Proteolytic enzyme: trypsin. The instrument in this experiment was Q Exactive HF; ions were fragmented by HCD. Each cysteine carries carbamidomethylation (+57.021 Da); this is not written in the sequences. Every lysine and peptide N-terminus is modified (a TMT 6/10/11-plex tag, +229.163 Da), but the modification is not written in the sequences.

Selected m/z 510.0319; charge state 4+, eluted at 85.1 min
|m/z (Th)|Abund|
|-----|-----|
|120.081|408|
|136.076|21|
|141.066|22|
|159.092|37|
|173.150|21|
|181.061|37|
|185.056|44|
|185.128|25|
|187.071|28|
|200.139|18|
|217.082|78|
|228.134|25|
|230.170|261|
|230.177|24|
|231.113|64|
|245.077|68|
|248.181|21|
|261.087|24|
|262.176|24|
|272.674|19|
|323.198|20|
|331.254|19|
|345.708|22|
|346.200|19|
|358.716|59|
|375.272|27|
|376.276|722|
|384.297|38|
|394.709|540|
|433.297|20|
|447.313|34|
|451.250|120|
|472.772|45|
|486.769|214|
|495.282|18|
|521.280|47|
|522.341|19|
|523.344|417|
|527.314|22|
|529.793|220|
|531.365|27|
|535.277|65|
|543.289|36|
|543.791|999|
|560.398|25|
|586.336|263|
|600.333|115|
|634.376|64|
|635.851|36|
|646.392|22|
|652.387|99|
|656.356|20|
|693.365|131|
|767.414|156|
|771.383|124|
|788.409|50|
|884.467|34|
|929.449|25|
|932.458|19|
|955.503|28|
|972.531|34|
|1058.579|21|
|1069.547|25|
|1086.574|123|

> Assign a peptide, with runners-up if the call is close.
TGREDIANLADEFK
Estimated probability: 99%

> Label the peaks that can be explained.
120.081: immonium F
185.128: int. IA
187.071: int. AD
200.139: int. NL-CO
217.082: int. ED-CO
228.134: int. NL
230.170: cleaved tag
245.077: int. ED
262.176: y2++
272.674: b3++
376.276: y1
394.709: b5++
451.250: b6++
486.769: b7++
523.344: y2
527.314: b3-NH3
535.277: b8-NH3++
543.791: b8++
600.333: b9++
634.376: y3-H2O
635.851: b10++
652.387: y3
656.356: b4-NH3
693.365: b11++
767.414: y4
771.383: b5-NH3
788.409: b5
884.467: b6-NH3
955.503: b7-NH3
972.531: b7
1058.579: a8
1069.547: b8-NH3
1086.574: b8